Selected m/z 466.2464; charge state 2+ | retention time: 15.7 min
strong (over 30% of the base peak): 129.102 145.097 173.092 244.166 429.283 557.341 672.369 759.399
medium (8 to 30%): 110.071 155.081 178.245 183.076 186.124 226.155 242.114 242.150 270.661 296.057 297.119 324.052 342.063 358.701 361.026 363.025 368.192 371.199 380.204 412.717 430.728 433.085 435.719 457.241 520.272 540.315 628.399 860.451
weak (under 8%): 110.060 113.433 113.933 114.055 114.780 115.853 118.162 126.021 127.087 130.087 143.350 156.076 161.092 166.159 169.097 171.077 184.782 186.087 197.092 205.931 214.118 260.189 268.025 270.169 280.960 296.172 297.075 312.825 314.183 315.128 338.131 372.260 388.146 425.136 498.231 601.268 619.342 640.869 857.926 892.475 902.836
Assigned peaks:
ion	m/z
y2 +PK	244.166
y3 +K	372.260
y4 +G	429.283
y5 +Q	557.341
y6 +D	672.369
y7 +S	759.399
y7^2	380.204
y8 +T	860.451
y8^2	430.728
b2 +AT	173.092
y1-H2O	129.102
y1-NH3	130.087
y2-H2O	226.155
y5-NH3	540.315
y5-NH3^2	270.661
y7-H2O^2	371.199
b2-H2O	155.081
b3-H2O	242.114
a2	145.097
precursor-H2O^2	457.241
int QG	186.087
int GK	186.124
int QGK	314.183
int SDQG	388.146
Candidate: ATSDQGKPK - 99%
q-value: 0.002; Cleavage: one end was not made by the enzyme; Stretches of unproven order: P8-K9

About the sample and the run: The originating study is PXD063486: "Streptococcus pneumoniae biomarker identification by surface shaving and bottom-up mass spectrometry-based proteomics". This sample is of Streptococcus pneumoniae origin. Sample details: strain: CCUG 17113; material: intact cells (surface-shaved peptides); medium: Columbia agar with 5% horse blood; time: 18 h (stationary phase); extract: trypsin surface shaving; method: Orbitrap Fusion Lumos, DDA. Proteolytic enzyme: trypsin.